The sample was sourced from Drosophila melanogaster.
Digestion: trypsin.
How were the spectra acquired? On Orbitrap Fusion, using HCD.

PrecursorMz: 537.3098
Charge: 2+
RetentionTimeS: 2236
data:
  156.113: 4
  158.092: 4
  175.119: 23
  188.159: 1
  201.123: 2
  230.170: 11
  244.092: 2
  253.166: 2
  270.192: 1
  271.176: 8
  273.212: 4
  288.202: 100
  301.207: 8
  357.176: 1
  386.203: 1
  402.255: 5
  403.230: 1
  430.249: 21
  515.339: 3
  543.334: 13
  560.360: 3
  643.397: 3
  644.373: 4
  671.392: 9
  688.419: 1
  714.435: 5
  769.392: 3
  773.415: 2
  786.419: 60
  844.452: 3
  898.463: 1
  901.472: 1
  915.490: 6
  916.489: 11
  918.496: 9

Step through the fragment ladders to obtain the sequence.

The precursor at m/z 537.3098, charge 2+, has a neutral mass of 1072.605 Da.

From the C-terminus, the y series, with water plus one proton (19.018) as its origin:
y1 175.119: +156.101 = R
y2 288.202: +113.083 = L/I
y3 403.230: +115.028 = D
y5 644.373: +241.143 = a gap that may be L/I + Q (this step gives no order)
y6 773.415: +129.042 = E
Gap from the last y ion to MH+: 300.20 = A with the terminal +229.16

b ions read from the N-terminal end; the starting point is a proton (1.007):
b1 301.207: +300.200 = A with the terminal +229.16
b2 430.249: +129.042 = E
b3 543.334: +113.085 = L/I
b4 671.392: +128.058 = Q
b5 786.419: +115.027 = D
MH+ minus water minus the last b ion: 269.18 = a gap that may be L/I + R (this step gives no order)

So the match is (tmt)-AELQDIR, and its mass works out to 1072.608 Da. The ladders do not distinguish L from I.

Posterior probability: 99%
Fragment assignments: 158.092 y1-NH3; 175.119 y1; 230.170 intact tag; 244.092 int(QD); 270.192 y2-H2O; 271.176 y2-NH3; 273.212 a1; 288.202 y2; 301.207 b1; 357.176 int(LQD); 386.203 y3-NH3; 402.255 a2; 403.230 y3; 430.249 b2; 515.339 a3; 543.334 b3; 643.397 a4; 644.373 y5; 671.392 b4; 769.392 b5-NH3; 773.415 y6; 786.419 b5